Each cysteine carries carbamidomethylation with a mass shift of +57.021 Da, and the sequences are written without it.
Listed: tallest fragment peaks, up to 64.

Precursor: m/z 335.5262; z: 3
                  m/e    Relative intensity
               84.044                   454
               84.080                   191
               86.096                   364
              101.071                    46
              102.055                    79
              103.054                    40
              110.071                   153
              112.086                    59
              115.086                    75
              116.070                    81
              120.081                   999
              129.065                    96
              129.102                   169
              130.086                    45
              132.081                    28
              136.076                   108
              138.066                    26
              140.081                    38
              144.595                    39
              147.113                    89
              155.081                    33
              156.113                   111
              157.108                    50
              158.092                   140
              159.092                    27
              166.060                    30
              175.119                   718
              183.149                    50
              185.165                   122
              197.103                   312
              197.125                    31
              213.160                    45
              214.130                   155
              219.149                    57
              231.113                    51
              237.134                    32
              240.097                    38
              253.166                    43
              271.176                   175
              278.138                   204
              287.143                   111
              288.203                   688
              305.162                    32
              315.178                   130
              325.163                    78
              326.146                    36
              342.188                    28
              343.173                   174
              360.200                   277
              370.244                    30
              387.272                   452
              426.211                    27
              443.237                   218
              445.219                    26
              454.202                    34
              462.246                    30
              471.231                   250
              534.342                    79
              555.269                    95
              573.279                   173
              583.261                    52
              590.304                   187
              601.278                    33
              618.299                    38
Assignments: 120.08 (imm(F)), 175.12 (y1), 288.20 (y2), 84.04 (imm(E-H2O)), 387.27 (y3), 86.10 (imm(L/I)), 197.10 (b2-NH3), 471.23 (b4), 443.24 (a4), 590.30 (a5), 271.18 (y2-NH3), 343.17 (b3), 214.13 (b2), 158.09 (y1-NH3), 315.18 (a3), 185.17 (VI-CO internal), 102.06 (imm(E)), 534.34 (y4), 325.16 (b3-H2O), 112.09 (imm(R-NH3)), 157.11 (y1-H2O), 101.07 (imm(Q)), 213.16 (VI internal), 618.30 (b5), 326.15 (b3-NH3), 454.20 (b4-NH3), 601.28 (b5-NH3), 370.24 (y3-NH3)
Sequence: GREQFVIR - 0.99
Modified residues: none
Error: +0.5 ppm
Bond coverage: 6 of 7
Precursor neutral mass: 1003.557 Da
Residues the ladder does not order: G1-R2

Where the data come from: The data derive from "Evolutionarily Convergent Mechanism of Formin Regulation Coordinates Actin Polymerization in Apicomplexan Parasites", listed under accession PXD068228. Taxon: Toxoplasma gondii ME49. Digested with trypsin. Analysis was carried out on Orbitrap Eclipse.